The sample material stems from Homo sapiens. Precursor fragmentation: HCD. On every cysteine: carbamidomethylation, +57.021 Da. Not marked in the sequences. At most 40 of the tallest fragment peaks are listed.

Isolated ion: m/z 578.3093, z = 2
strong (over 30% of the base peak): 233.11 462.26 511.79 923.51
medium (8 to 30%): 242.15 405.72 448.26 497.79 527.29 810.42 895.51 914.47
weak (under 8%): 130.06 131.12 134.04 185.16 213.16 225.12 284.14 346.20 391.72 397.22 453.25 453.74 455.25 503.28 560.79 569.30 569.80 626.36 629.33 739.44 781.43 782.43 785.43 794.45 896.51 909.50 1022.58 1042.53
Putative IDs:
1. LQERPWLVD | near certain, 99%
Formula: C53H82N14O15 | Calculated mass: 1154.6084 Da | Error: -3.8 ppm | Share of listed intensity explained: 83% | Backbone bonds with an ion: 7 of 8 | Species: Homo sapiens | Observed mass: 1154.604 Da | Order taken from the database: P5-W6
Peak identities: 134.04 y1 | 185.16 internal LV-28 | 213.16 internal LV | 225.12 b2-17 | 233.11 y2 | 242.15 b2 | 284.14 internal PW | 346.20 y3 | 397.22 internal PWL | 405.72 b6^2+ | 453.25 b7-18^2+ | 453.74 b7-17^2+ | 462.26 b7^2+ | 503.28 b8-17^2+ | 511.79 b8^2+ | 527.29 b4 | 569.80 p-17^2+ | 629.33 y5 | 782.43 a6 | 785.43 y6 | 810.42 b6 | 895.51 a7 | 914.47 y7 | 923.51 b7 | 1022.58 b8 | 1042.53 y8